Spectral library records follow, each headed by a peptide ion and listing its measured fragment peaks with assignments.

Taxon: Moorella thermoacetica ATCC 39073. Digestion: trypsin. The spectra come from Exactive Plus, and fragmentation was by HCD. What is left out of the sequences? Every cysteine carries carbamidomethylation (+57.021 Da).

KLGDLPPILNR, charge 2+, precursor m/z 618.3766
129.102 <1.000>
709.434 <0.844> y6
86.097 <0.459> immonium L/I
994.566 <0.425> y9
822.518 <0.389> y7
1107.651 <0.221> y10
175.119 <0.206> y1
120.081 <0.156>
110.071 <0.153>
136.076 <0.143>
197.165 <0.141>
414.234 <0.132> b4
527.318 <0.119> b5
612.383 <0.114> y5
499.323 <0.114> a5
368.229 <0.103>
885.454 <0.093>
286.139 <0.091> int LGD
242.186 <0.085> b2
101.108 <0.081> a1
677.361 <0.081>
171.149 <0.075>
692.409 <0.067> y6-NH3
355.222 <0.067> y6²⁺
324.136 <0.065>
224.175 <0.060> b2-H2O
396.223 <0.059> b4-H2O
253.100 <0.056>
689.335 <0.054>
141.102 <0.052>
397.207 <0.051> b4-NH3
443.232 <0.049>
284.123 <0.047>
937.544 <0.047> y8
169.133 <0.046>
199.180 <0.046>
147.112 <0.045>
225.159 <0.044> b2-NH3
101.071 <0.043>
159.092 <0.041>
813.919 <0.040>
402.245 <0.037> y3
299.206 <0.037> b3
609.867 <0.037> precursor-NH3²⁺
143.118 <0.036> int LG-CO
130.086 <0.035>
201.123 <0.035>
102.055 <0.034>
227.102 <0.034>
371.230 <0.034>
197.128 <0.031>
609.373 <0.031> precursor-H2O²⁺
199.107 <0.030>
214.191 <0.029> a2
339.182 <0.028>
788.404 <0.027>
289.162 <0.026> y2
157.133 <0.026>
171.113 <0.026> int LG
187.071 <0.025>
199.144 <0.024>
649.414 <0.024>
186.087 <0.024>
509.309 <0.023> b5-H2O
Est. probability: 0.99

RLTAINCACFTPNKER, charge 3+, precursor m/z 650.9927
643.352 <1.000> y5
1051.499 <0.552> y8
891.468 <0.517> y7
555.361 <0.451> b5
744.400 <0.444> y6
669.405 <0.442> b6
900.472 <0.343> b8
369.716 <0.292>
442.277 <0.283> b4
175.119 <0.232> y1
1060.503 <0.204> b9
829.434 <0.202> b7
738.426 <0.193>
322.180 <0.191> y5²⁺
872.477 <0.170> a8
415.221 <0.167> b7²⁺
1122.534 <0.139> y9
969.494 <0.125>
645.318 <0.123> precursor-NH3³⁺
405.235 <0.116>
372.704 <0.099> y6²⁺
335.206 <0.099> b6²⁺
454.230 <0.093>
527.366 <0.087> a5
343.719 <0.086>
626.327 <0.084> y5-NH3
184.072 <0.082>
873.468 <0.079>
546.301 <0.077> y4
526.254 <0.076> y8²⁺
700.369 <0.075>
1032.512 <0.073> a9
622.355 <0.073>
644.992 <0.070> precursor-H2O³⁺
395.165 <0.068>
1034.479 <0.060> y8-NH3
801.439 <0.058> a7
409.154 <0.058> int CFT
1033.496 <0.056> y8-H2O
1207.575 <0.055> b10
1308.625 <0.055> b11
1179.589 <0.054>
359.029 <0.052>
432.258 <0.052> y3
136.076 <0.051>
280.111 <0.050>
155.081 <0.049>
228.134 <0.048> int IN
275.080 <0.048> int NC
551.285 <0.047>
536.290 <0.046>
464.265 <0.045>
249.123 <0.044> int FT
304.161 <0.042> y2
450.741 <0.042> b8²⁺
232.076 <0.040> int CA
244.166 <0.040>
466.204 <0.040>
874.450 <0.039> y7-NH3
1282.560 <0.038> y10
393.224 <0.037>
508.279 <0.037>
284.124 <0.037>
642.823 <0.037>
Est. probability: 0.99

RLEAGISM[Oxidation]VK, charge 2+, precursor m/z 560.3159
528.314 <1.000> precursor-CH4SO²⁺
129.102 <0.327> y1-H2O
147.113 <0.289> y1
86.097 <0.239> immonium L/I
84.081 <0.196> immonium K-NH3
551.791 <0.195>
130.086 <0.171> y1-NH3
551.298 <0.149>
110.072 <0.146>
874.443 <0.144> b8
246.156 <0.132>
175.119 <0.127>
727.406 <0.117> b7
640.377 <0.109> b6
246.181 <0.106> y2
810.447 <0.101> b8-CH4SO
120.081 <0.099>
527.293 <0.077> b5
709.397 <0.072> b7-H2O
200.139 <0.071>
355.203 <0.071> b7-H2O²⁺
519.802 <0.070>
266.153 <0.068>
136.076 <0.066>
909.513 <0.064> b9-CH4SO
881.522 <0.062>
945.512 <0.058> y9-H2O
169.133 <0.056>
102.055 <0.054> immonium E
782.452 <0.052>
84.045 <0.049> immonium E-H2O
364.206 <0.049> b7²⁺
542.780 <0.046>
519.311 <0.044>
612.384 <0.043> a6
228.134 <0.042>
153.066 <0.039>
183.113 <0.038>
101.072 <0.038>
112.087 <0.038> immonium R-NH3
776.367 <0.038>
973.516 <0.033> b9
157.108 <0.031>
428.722 <0.029> b8-H2O²⁺
219.149 <0.029>
629.301 <0.027>
201.123 <0.026>
197.129 <0.025>
115.087 <0.024>
329.219 <0.024> y3-CH4SO
531.301 <0.024>
365.703 <0.024>
195.089 <0.024>
399.237 <0.023> b3
416.253 <0.023> y4-CH4SO
155.081 <0.023>
396.722 <0.023>
217.064 <0.023>
532.234 <0.022>
138.055 <0.022>
846.438 <0.021>
710.391 <0.021> b7-NH3
182.129 <0.021>
173.129 <0.021>
Est. probability: 0.99